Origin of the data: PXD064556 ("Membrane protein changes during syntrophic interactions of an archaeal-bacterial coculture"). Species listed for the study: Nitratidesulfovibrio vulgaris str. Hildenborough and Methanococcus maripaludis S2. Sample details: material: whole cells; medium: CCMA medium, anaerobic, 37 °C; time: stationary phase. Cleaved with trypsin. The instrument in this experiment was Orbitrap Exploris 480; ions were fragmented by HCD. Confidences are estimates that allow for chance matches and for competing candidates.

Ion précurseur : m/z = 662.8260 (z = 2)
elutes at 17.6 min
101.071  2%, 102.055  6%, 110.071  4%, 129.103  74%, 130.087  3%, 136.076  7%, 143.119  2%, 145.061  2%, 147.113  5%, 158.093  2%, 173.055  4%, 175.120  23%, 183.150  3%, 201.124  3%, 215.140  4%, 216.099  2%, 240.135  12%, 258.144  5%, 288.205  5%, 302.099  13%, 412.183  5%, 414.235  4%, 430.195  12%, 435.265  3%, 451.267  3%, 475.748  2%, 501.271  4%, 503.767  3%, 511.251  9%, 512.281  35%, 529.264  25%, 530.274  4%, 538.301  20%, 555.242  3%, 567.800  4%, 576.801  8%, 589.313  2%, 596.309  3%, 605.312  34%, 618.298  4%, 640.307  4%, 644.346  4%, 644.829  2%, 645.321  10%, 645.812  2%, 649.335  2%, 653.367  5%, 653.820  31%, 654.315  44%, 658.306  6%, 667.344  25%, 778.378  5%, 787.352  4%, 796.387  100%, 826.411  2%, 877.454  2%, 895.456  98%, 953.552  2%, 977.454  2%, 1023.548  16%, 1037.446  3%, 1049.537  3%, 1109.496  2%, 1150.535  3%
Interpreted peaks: 175.120 y1; 288.205 y2; 451.267 y3; 538.301 y4; 667.344 y5; 796.387 y6; 895.456 y7; 1023.548 y8; 512.281 y8^2+; 576.801 y9^2+; 605.312 y10^2+; 173.055 b2; 302.099 b3; 430.195 b4; 529.264 b5; 658.306 b6; 787.352 b7; 1037.446 b9; 1150.535 b10; 158.093 y1-NH3; 649.335 y5-H2O; 778.378 y6-H2O; 503.767 y8-NH3^2+; 567.800 y9-H2O^2+; 596.309 y10-H2O^2+; 412.183 b4-H2O; 511.251 b5-H2O; 145.061 a2; 501.271 a5; 653.820 precursor-H2O^2+; 654.315 precursor-NH3^2+; 240.135 internal EK-H2O; 258.144 internal EK; 414.235 internal GEKV; 102.055 imm. E; 136.076 imm. Y
Sequence: N[Deamidated]GEKVEESYIR
Assignment confidence: almost certain
Close rivals: none
PTMs: deamidation on N1; Elemental formula: C56H89N15O22; Monoisotopic mass: 1323.6307 Da; Intensity explained: 79%; Protein match: Signal peptidase I (lepB, Q72E75); Position in protein: 113-123; Order taken from the database: none